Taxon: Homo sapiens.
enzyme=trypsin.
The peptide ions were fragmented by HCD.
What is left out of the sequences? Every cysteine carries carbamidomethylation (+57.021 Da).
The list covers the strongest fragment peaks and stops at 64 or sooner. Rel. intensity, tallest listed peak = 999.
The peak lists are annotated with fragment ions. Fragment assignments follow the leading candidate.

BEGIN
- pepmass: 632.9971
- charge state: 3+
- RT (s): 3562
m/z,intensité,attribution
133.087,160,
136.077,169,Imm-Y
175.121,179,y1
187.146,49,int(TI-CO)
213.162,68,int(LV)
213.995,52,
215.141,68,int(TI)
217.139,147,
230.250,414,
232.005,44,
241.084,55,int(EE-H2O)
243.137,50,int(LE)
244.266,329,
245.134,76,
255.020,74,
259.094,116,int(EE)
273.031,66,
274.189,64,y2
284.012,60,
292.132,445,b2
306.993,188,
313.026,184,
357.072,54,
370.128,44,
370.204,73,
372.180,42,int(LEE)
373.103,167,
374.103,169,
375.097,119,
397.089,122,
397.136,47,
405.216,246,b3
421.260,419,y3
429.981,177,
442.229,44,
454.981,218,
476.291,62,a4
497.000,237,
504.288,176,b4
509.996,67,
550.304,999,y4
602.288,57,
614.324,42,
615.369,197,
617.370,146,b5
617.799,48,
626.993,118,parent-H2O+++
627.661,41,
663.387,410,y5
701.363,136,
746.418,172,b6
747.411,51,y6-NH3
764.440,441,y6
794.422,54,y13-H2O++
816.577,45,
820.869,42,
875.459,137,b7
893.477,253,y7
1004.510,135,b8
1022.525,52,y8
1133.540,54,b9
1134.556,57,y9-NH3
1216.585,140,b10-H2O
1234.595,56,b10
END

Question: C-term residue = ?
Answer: R, that is, arginine.

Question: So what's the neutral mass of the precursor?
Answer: It comes to 1895.969 Da, via (m/z − 1.00728) × 3.

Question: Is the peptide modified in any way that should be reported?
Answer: None.

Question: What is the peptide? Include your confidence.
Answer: {"YQLVLEEEETIEFVR": "99%"}

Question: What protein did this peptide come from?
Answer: Pre-mRNA-splicing factor ATP-dependent RNA helicase DHX16 (DHX16, O60231), residues 353 to 367.

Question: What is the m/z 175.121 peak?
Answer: m/z 175.121 is due to y1, that is, the last residue (R), charge 1+.

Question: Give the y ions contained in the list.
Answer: y1, y2, y3, y4, y5, y6, y7 and y8.